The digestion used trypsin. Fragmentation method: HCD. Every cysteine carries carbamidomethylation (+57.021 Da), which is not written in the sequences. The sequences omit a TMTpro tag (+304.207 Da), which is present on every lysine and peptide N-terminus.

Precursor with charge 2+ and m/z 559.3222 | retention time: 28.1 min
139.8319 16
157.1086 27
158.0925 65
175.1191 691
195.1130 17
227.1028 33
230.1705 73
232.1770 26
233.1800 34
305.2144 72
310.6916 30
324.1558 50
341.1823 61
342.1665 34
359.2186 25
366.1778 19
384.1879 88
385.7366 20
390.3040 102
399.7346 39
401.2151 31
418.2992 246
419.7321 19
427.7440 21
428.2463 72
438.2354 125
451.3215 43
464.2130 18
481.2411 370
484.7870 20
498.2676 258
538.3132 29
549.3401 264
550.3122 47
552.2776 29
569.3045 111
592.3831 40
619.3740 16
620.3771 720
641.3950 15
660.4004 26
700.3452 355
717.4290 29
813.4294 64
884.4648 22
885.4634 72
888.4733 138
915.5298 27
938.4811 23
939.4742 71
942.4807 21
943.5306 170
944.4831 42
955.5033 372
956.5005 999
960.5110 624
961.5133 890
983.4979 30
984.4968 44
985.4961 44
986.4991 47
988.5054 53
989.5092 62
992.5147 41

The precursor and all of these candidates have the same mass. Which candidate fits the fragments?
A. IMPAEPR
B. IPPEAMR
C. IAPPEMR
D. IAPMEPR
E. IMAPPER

E. Number of matched b and y ions: 8 for A, 4 for B, 4 for C, 6 for D and 10 for E.

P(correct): 0.99
Assignments:
  175.1191 y1 +R
  401.2151 y3 +PE
  498.2676 y4 +P
  569.3045 y5 +A
  700.3452 y6 +M
  418.2992 b1 +I
  549.3401 b2 +M
  620.3771 b3 +A
  717.4290 b4 +P
  943.5306 b6 +PE
  157.1086 y1-H2O
  158.0925 y1-NH3
  384.1879 y3-NH3
  481.2411 y4-NH3
  552.2776 y5-NH3
  342.1665 y6-NH3++
  390.3040 a1
  592.3831 a3
  915.5298 a6
  550.3122 precursor-H2O++
  195.1130 int(PP)
  227.1028 int(PE)
  324.1558 int(PPE)
  305.2144 intact tag